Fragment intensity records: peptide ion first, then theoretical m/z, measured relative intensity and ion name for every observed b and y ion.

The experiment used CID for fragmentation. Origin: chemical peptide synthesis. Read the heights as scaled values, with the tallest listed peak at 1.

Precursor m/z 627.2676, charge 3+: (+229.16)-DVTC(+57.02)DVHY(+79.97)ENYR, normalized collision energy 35
338.182	0.040 (y2)
345.197	0.060 (b1)
444.266	0.070 (b2)
452.225	0.060 (y3)
481.182	0.820 (y6 2+)
528.753	0.220 (b7 2+)
530.716	0.740 (y7 2+)
545.313	0.080 (b3)
581.268	0.150 (y4)
588.229	0.080 (y8 2+)
650.268	0.130 (b8 2+)
668.245	0.020 (y9 2+)
705.344	0.040 (b4)
714.789	0.090 (b9 2+)
718.769	0.020 (y10 2+)
768.303	0.050 (y11 2+)
771.810	0.150 (b10 2+)
820.371	1.000 (b5)
824.297	0.520 (y5)
853.342	0.100 (b11 2+)
919.439	0.330 (b6)
961.356	0.170 (y6)
1060.425	0.010 (y7)

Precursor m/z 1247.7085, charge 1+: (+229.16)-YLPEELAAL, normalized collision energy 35
393.234	0.100 (b1)
506.318	0.360 (b2)
603.370	0.020 (b3)
732.413	0.140 (b4)
742.398	0.100 (y7)
855.482	0.070 (y8)
861.456	0.430 (b5)
974.540	0.560 (b6)
1045.577	0.930 (b7)
1116.614	1.000 (b8)

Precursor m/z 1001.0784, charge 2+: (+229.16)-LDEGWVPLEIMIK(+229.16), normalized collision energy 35
343.254	0.030 (b1)
376.276	0.150 (y1)
458.281	0.220 (b2)
489.360	0.080 (y2)
587.324	0.110 (b3)
620.400	0.150 (y3)
644.345	0.100 (b4)
733.484	0.140 (y4)
829.955	0.030 (y12 2+)
830.425	0.500 (b5)
862.527	0.060 (y5)
929.493	0.840 (b6)
975.611	0.020 (y6)
1026.546	0.010 (b7)
1072.664	1.000 (y7)
1139.630	0.040 (b8)
1171.732	0.190 (y8)
1268.672	0.110 (b9)
1357.812	0.040 (y9)
1381.756	0.080 (b10)
1414.833	0.110 (y10)
1512.797	0.060 (b11)
1543.876	0.100 (y11)
1625.881	0.070 (b12)
1658.902	0.040 (y12)

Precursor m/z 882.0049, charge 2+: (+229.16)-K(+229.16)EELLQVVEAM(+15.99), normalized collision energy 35
465.201	0.020 (y4)
536.344	0.040 (b5 2+)
587.428	0.020 (b1)
600.374	0.340 (b6 2+)
649.908	0.440 (b7 2+)
699.442	0.400 (b8 2+)
716.471	0.020 (b2)
763.963	1.000 (b9 2+)
799.482	0.680 (b10 2+)
845.513	0.030 (b3)
918.496	0.010 (y8)
958.597	0.040 (b4)
1071.681	0.090 (b5)
1199.740	0.080 (b6)
1298.808	0.100 (b7)
1397.877	0.090 (b8)
1526.919	0.030 (b9)

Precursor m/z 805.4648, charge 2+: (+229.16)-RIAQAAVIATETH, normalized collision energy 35
257.124	0.130 (y2)
386.167	0.090 (y3)
421.224	0.100 (y8 2+)
456.743	0.030 (y9 2+)
470.301	0.220 (b7 2+)
487.215	0.120 (y4)
499.355	0.020 (b2)
526.843	0.350 (b8 2+)
558.252	0.260 (y5)
562.361	0.420 (b9 2+)
570.393	0.050 (b3)
612.885	0.170 (b10 2+)
671.336	0.230 (y6)
677.406	0.820 (b11 2+)
698.451	0.090 (b4)
727.930	1.000 (b12 2+)
769.488	0.080 (b5)
770.404	0.090 (y7)
840.525	0.200 (b6)
841.441	0.100 (y8)
912.479	0.090 (y9)
939.594	0.540 (b7)
1040.537	0.020 (y10)
1052.678	0.630 (b8)
1111.574	0.020 (y11)
1123.715	0.430 (b9)
1224.658	0.210 (y12)
1353.805	0.530 (b11)
1454.853	0.520 (b12)

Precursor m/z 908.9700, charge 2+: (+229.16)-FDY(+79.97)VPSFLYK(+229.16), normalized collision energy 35
376.276	0.190 (y1)
377.239	0.110 (b1)
492.266	0.460 (b2)
539.339	0.250 (y2)
652.423	0.190 (y3)
735.295	0.260 (b3)
799.492	0.150 (y4)
834.364	0.640 (b4)
886.524	0.060 (y5)
931.416	0.030 (b5)
983.576	1.000 (y6)
1018.448	0.020 (b6)
1082.645	0.110 (y7)
1165.517	0.030 (b7)
1278.601	0.150 (b8)
1325.674	0.260 (y8)
1440.701	0.110 (y9)
1441.664	0.200 (b9)

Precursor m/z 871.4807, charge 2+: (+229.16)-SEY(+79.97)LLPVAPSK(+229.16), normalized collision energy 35
317.202	0.020 (b1)
376.276	0.070 (y1)
446.245	0.050 (b2)
463.308	0.030 (y2)
560.361	0.580 (y3)
631.398	0.370 (y4)
689.274	0.050 (b3)
730.466	0.030 (y5)
802.359	0.180 (b4)
827.519	1.000 (y6)
915.443	0.850 (b5)
940.603	0.100 (y7)
1012.495	0.010 (b6)
1053.687	0.030 (y8)
1111.564	0.240 (b7)
1182.601	0.280 (b8)
1296.717	0.050 (y9)
1425.759	0.010 (y10)

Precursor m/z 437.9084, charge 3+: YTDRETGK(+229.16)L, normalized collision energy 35
132.102	0.020 (y1)
265.118	0.110 (b2)
324.218	0.020 (y4 2+)
333.148	0.020 (b5 2+)
380.145	0.030 (b3)
383.672	0.060 (b6 2+)
388.739	0.070 (y5 2+)
412.183	0.040 (b7 2+)
466.790	0.050 (y6 2+)
489.360	0.050 (y2)
524.303	1.000 (y7 2+)
546.381	0.120 (y3)
574.827	0.560 (y8 2+)
590.812	0.610 (b8 2+)
647.429	0.020 (y4)
665.289	0.020 (b5)

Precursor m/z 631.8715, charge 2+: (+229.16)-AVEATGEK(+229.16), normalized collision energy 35
301.207	0.330 (b1)
332.197	0.040 (y4 2+)
367.716	0.010 (y5 2+)
376.276	0.470 (y1)
400.276	0.240 (b2)
432.237	0.030 (y6 2+)
481.771	0.020 (y7 2+)
505.318	0.140 (y2)
529.318	0.620 (b3)
562.340	0.260 (y3)
600.355	1.000 (b4)
663.387	0.290 (y4)
701.403	0.200 (b5)
734.425	0.380 (y5)
758.425	0.040 (b6)
863.467	0.300 (y6)
887.467	0.330 (b7)
962.536	0.310 (y7)

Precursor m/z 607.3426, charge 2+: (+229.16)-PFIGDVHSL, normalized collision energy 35
219.134	0.010 (y2)
356.193	0.100 (y3)
455.261	0.320 (y4)
474.291	0.030 (b2)
498.279	0.490 (b7 2+)
541.795	0.830 (b8 2+)
570.288	0.020 (y5)
587.375	0.040 (b3)
627.310	0.020 (y6)
644.397	0.010 (b4)
740.394	0.010 (y7)
759.424	1.000 (b5)
858.492	0.610 (b6)
995.551	0.040 (b7)

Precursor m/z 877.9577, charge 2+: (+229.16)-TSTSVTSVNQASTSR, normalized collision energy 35
331.218	0.222 (b1)
418.250	0.167 (b2)
450.231	0.111 (y4)
519.298	0.167 (b3)
521.268	0.111 (y5)
606.330	0.556 (b4)
649.326	0.111 (y6)
705.398	0.556 (b5)
763.369	0.389 (y7)
806.446	0.444 (b6)
862.438	0.389 (y8)
893.478	0.167 (b7)
949.470	0.500 (y9)
992.546	0.278 (b8)
1050.517	1.000 (y10)
1106.589	0.278 (b9)
1149.586	0.444 (y11)
1234.648	0.222 (b10)
1236.618	0.444 (y12)
1305.685	0.222 (b11)
1337.666	0.333 (y13)
1392.717	0.111 (b12)
1424.698	0.556 (y14)
1580.797	0.222 (b14)